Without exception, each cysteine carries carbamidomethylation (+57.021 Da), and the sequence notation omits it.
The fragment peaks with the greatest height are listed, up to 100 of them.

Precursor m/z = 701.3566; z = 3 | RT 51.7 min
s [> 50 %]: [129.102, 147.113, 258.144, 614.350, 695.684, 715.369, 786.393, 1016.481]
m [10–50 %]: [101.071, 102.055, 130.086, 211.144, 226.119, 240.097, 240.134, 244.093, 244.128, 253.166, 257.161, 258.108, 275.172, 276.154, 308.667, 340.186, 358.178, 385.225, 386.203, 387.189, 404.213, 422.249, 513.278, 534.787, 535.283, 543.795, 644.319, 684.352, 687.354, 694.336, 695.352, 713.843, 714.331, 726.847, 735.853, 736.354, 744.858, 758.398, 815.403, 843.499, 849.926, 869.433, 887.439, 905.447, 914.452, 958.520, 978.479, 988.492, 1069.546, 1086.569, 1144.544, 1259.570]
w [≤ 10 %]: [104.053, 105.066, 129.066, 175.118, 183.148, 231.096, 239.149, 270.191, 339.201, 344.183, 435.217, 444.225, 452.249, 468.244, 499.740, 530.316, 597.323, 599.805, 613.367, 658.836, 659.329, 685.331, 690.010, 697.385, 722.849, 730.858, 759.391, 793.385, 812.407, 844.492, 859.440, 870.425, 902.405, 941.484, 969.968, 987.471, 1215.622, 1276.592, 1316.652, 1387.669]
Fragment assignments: 147.113 = y1 +K, 275.172 = y2 +Q, 404.213 = y3 +Q(deam), 614.350 = y5 +PL, 843.499 = y7 +KT, 422.249 = y7++, 958.520 = y8 +D, 1086.569 = y9 +Q, 543.795 = y9++, 1215.622 = y10 +E, 658.836 = y11++ +T, 270.191 = b2 +IR, 385.225 = b3 +D, 513.278 = b4 +Q, 644.319 = b5 +M, 358.178 = b6++ +A, 786.393 = b7 +A, 887.439 = b8 +T, 444.225 = b8++, 1016.481 = b9 +E, 1144.544 = b10 +Q, 1259.570 = b11 +D, 1387.669 = b12 +K, 694.336 = b12++, 744.858 = b13++ +T, 793.385 = b14++ +P, 849.926 = b15++ +L, 914.452 = b16++ +Q(deam), 978.479 = b17++ +Q, 129.102 = y1-H2O, 130.086 = y1-NH3, 257.161 = y2-H2O, 258.144 = y2-NH3, 386.203 = y3-H2O, 387.189 = y3-NH3, 597.323 = y5-NH3, 697.385 = y6-H2O, 941.484 = y8-NH3, 1069.546 = y9-NH3, 534.787 = y9-H2O++, 535.283 = y9-NH3++, 599.805 = y10-NH3++, 253.166 = b2-NH3, 869.433 = b8-H2O, 870.425 = b8-NH3, 435.217 = b8-H2O++, 499.740 = b9-H2O++, 685.331 = b12-H2O++, 735.853 = b13-H2O++, 736.354 = b13-NH3++, 905.447 = b16-H2O++, 969.968 = b17-NH3++, 758.398 = a7, 859.440 = a8, 988.492 = a9, 695.352 = precursor-H2O+++, 695.684 = precursor-NH3+++, 183.148 = int(PL-CO), 211.144 = int(PL), 231.096 = int(TE), 240.097 = int(EQ-H2O), 244.093 = int(DQ), 244.128 = int(DK), 258.108 = int(EQ), 340.186 = int(PLQ(deam)), 468.244 = int(PLQ(deam)Q), 101.071 = imm. Q, 102.055 = imm. E, 104.053 = imm. M
Best candidate: IRDQMAATEQDKTPLQ(deam)QK
Certainty: 98%
Monoisotopic mass: 2101.0474 Da
Cleavages seen: 16 of 17
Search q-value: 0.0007
Residues the ladder does not order: I1-R2

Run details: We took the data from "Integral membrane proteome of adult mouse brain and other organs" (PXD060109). Sample source (organism): Mus musculus. Sample conditions: genotype: wild type; material: skeletal muscle; extract: integral membrane fraction (carbonate-extracted); time: adult. Digestion protease: trypsin.